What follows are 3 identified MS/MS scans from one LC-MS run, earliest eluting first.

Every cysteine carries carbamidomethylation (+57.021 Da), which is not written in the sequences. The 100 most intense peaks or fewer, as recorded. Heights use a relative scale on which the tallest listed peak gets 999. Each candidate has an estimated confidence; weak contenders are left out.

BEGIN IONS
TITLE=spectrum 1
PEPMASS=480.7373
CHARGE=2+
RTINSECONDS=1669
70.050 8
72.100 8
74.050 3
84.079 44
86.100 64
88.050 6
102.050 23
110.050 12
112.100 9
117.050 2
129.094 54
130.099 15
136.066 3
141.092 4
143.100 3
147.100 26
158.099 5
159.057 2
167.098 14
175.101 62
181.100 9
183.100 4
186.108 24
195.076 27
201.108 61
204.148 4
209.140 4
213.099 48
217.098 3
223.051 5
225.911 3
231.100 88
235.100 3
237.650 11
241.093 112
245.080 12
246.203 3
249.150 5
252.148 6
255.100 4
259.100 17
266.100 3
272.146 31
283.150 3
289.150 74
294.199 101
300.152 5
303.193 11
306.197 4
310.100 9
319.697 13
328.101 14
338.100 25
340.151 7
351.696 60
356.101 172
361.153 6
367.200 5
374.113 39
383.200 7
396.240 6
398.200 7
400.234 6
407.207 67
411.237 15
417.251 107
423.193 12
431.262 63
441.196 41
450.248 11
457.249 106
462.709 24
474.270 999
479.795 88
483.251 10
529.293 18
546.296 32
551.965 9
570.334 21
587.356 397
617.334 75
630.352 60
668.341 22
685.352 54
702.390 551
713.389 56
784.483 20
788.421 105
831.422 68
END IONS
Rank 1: EEDIGKNR (very high)
Calculated mass: 959.4672 Da
Bonds covered: 5 of 7
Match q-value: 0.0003
Stretches of unproven order: K6-R8
Fragment annotation:
y4+ 474.270
y6+ 702.390
y5+ 587.356
b3-H2O+ 356.101
y3+ 417.251
y4-NH3+ 457.249
a2+ 231.100
y7+ 831.422
y7-H2O++ 407.207
y6++ 351.696
y6-NH3+ 685.352
immonium K-NH3 84.079
b3+ 374.113
y5-NH3+ 570.334

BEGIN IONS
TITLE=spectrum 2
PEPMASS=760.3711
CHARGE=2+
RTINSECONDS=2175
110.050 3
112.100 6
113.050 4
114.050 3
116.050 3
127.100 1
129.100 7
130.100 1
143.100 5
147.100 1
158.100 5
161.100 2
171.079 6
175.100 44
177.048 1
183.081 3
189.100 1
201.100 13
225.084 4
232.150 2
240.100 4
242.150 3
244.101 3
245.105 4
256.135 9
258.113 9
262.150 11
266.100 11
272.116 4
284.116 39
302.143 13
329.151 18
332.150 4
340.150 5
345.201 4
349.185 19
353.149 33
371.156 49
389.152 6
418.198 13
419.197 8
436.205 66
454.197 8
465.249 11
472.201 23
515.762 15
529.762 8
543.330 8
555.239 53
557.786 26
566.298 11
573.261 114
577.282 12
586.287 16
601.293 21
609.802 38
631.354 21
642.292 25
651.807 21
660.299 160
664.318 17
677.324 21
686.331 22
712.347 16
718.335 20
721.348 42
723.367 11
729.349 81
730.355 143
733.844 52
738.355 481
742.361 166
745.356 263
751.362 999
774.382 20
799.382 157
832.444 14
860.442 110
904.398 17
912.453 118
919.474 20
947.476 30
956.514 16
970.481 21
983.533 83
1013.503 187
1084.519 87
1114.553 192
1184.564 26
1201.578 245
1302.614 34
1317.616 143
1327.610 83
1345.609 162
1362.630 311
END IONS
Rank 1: (ac)-ASTSTTIRSHSSSR (very high)
Calculated mass: 1518.7386 Da
Bonds covered: 10 of 13
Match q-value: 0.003
Stretches of unproven order: A1-T3, I7-R8
Fragment annotation:
precursor-H2O++ 751.362
y11-NH3+ 1201.578
y10-NH3+ 1114.553
y9-NH3+ 1013.503
b13+ 1345.609
y6+ 660.299
y7-NH3+ 799.382
y8-NH3+ 912.453
b6-H2O+ 573.261
b8+ 860.442
b10+ 1084.519
b13-H2O+ 1327.610
y4+ 436.205
b4-H2O+ 371.156
y11++ 609.802
y12-NH3+ 1302.614
b9+ 947.476
y10-NH3++ 557.786
y6-H2O+ 642.292
b5-H2O+ 472.201
b7-H2O+ 686.331
y11-NH3++ 601.293
y3+ 349.185
b13-H2O++ 664.318
b11++ 586.287
y9++ 515.762
a8+ 832.444
y4-H2O+ 418.198
b11-H2O++ 577.282
y8++ 465.249
y2+ 262.150
y10++ 566.298
y4-H2O+ 13C 419.197
y3-NH3+ 332.150

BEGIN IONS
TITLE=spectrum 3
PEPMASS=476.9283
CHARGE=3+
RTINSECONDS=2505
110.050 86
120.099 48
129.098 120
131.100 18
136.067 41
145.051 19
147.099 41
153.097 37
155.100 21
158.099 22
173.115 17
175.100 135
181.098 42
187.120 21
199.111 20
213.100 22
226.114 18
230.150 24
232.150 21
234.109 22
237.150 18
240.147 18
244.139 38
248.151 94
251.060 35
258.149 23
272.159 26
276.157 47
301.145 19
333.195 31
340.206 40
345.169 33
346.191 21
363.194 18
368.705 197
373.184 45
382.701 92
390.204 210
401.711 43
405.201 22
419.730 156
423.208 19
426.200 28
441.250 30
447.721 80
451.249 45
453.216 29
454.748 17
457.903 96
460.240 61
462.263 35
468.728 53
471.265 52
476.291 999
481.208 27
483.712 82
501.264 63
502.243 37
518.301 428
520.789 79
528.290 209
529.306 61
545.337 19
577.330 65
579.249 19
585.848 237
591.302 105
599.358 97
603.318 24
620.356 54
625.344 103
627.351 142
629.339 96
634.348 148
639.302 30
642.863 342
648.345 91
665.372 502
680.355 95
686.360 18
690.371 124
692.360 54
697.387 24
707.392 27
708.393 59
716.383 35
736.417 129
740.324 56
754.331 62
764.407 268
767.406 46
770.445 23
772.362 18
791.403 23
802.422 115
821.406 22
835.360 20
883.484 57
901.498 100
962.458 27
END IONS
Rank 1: GSNLRVHFKNTR (very high)
Calculated mass: 1427.7746 Da
Bonds covered: 8 of 11
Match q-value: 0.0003
Stretches of unproven order: G1-S2, N10-R12
Fragment annotation:
y5+ 665.372
y4+ 518.301
y10++ 642.863
b7+ 764.407
y9++ 585.848
y3+ 390.204
b5+ 528.290
y10-NH3++ 634.348
b6+ 627.351
a7+ 736.417
y6+ 802.422
y7+ 901.498
a6+ 599.358
y5-NH3+ 648.345
y8-NH3++ 520.789
y9-NH3++ 577.330
y8++ 529.306
y7-H2O+ 883.484
precursor-NH3+++ 471.265
y3-NH3+ 373.184
y7++ 451.249
y6++ 401.711
y5++ 333.195

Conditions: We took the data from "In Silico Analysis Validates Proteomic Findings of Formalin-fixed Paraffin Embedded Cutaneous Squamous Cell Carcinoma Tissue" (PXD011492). The sample originates from Homo sapiens. The study profiles the proteome of cutaneous squamous cell carcinoma against normal skin using formalin-fixed paraffin-embedded, laser-capture microdissected tissue. Tumor and matched normal skin from the same patients were analysed by label-free LC-MS/MS, and the altered proteins were checked against public protein and gene expression databases. Laser-capture microdissected FFPE tissue was extracted in RapiGest/TEAB with heat, reduced with TCEP, alkylated with iodoacetamide, digested with trypsin and desalted on Oasis HLB. Label-free LC-MS/MS was run on an LTQ Orbitrap. Recorded for this sample: material: skin tissue, formalin-fixed paraffin-embedded, laser-capture microdissected; clinical group: cutaneous squamous cell carcinoma tumor. Digestion: trypsin. Tandem mass spectra were obtained on LTQ Orbitrap.